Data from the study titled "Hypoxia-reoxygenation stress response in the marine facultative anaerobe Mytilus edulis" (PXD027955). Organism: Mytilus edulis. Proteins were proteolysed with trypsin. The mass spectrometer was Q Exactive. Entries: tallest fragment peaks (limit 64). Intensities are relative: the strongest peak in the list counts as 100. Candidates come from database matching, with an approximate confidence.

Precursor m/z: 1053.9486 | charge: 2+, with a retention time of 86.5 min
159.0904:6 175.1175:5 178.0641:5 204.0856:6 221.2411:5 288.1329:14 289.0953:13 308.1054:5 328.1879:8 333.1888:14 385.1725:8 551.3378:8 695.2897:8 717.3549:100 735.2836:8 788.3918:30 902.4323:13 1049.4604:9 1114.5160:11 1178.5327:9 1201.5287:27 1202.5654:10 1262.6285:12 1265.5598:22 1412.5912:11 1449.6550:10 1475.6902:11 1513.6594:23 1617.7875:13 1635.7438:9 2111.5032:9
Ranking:
- ASFC(cam)QTFSEM(ox)NAPTGEWK (confidence 99%)
Calculated monoisotopic mass: 2105.8823 Da; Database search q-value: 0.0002
Interpreted peaks:
* 159.0904 = imm W
* 288.1329 = b3-H2O
* 289.0953 = int. C(cam)Q
* 308.1054 = int. FC(cam)
* 333.1888 = y2
* 385.1725 = int. PTGE
* 695.2897 = b6
* 717.3549 = y6
* 788.3918 = y7
* 902.4323 = y8
* 1049.4604 = y9
* 1114.5160 = y10-CH4SO
* 1178.5327 = y10
* 1265.5598 = y11
* 1412.5912 = y12
* 1449.6550 = y13-CH4SO
* 1513.6594 = y13